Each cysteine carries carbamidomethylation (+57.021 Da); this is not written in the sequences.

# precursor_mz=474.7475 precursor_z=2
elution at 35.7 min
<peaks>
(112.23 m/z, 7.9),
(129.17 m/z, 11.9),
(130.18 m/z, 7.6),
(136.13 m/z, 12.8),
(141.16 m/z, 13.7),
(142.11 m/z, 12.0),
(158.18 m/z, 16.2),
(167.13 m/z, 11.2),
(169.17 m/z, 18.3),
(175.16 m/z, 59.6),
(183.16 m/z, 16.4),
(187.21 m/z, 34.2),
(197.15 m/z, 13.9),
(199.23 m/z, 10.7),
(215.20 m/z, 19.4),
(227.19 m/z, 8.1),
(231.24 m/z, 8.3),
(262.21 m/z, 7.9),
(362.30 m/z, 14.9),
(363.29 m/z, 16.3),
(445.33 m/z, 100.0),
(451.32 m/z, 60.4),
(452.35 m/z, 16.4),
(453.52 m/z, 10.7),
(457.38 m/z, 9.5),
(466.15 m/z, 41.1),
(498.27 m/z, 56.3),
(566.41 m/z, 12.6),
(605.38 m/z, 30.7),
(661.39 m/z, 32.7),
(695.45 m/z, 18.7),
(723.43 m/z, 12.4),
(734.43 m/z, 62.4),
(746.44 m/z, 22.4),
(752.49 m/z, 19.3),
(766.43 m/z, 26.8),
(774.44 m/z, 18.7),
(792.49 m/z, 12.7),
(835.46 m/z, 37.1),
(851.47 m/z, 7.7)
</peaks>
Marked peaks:
m/z 175.16: y1 +R
m/z 451.32: y3 +YL
m/z 566.41: y4 +D
m/z 695.45: y5 +E
m/z 766.43: y6 +A
m/z 183.16: b1 +(+26)-R
m/z 498.27: b4 +AED
m/z 661.39: b5 +Y
m/z 774.44: b6 +L
m/z 158.18: y1-NH3
m/z 746.44: a6
m/z 466.15: p-H2O++
m/z 136.13: imm Y
m/z 452.35: y3 13C
Possible peptides:
  (+26)-RAEDYLR, probability 0.75
Measured neutral mass: 947.480 Da

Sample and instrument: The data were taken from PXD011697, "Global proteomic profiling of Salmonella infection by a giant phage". Species: Salmonella phage SPN3US. Sample details: material: cells; medium: M9CA medium with glucose. The sample was digested using trypsin. Instrument | Orbitrap Fusion Lumos. Low-resolution MS/MS; allow 0.5 m/z on fragment masses.